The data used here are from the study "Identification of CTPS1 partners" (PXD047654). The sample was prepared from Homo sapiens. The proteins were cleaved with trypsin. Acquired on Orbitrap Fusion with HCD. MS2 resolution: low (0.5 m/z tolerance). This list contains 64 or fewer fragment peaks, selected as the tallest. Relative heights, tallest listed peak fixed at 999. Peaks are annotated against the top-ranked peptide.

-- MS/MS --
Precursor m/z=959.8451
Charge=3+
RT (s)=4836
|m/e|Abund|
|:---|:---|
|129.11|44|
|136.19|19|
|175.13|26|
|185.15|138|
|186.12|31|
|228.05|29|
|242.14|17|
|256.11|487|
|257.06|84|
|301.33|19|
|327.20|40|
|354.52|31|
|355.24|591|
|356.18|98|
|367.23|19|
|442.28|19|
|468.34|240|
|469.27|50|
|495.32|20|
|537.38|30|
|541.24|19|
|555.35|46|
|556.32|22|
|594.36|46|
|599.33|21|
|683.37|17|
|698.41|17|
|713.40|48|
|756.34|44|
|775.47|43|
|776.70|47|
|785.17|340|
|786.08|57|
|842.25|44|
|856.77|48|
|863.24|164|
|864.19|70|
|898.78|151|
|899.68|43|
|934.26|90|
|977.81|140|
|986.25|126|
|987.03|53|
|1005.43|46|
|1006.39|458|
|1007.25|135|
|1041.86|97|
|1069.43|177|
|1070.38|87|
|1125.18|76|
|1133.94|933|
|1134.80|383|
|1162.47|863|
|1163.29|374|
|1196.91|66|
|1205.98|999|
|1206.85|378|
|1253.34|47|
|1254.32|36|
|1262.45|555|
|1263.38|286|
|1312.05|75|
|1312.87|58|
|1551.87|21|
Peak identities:
175.13: y1
185.15: b2
228.05: a3
256.11: b3
327.20: a4
355.24: b4
356.18: b4 13C
468.34: b5
469.27: b5 13C
537.38: b6-H2O
555.35: b6
556.32: b6 13C
594.36: b7-H2O
756.34: y26+++
785.17: y17++
863.24: y19++
898.78: y20++ or y31+++
934.26: y21++
977.81: y22++
1006.39: y23++
1041.86: y24++
1133.94: y26++
1162.47: y27++
1205.98: y28++
1253.34: y29-H2O++
1262.45: y29++
1312.05: y30++
1551.87: y17-NH3
Best candidate: [+42.0106]-AAAVLSGPSAGSAAGVPGGTGGLSAVSSGPRLR
ID confidence: 0.90
Monoisotopic mass: 2876.5104 Da
Error: +1.1 ppm
Intensity explained: 69%
Bonds covered: 13 of 32
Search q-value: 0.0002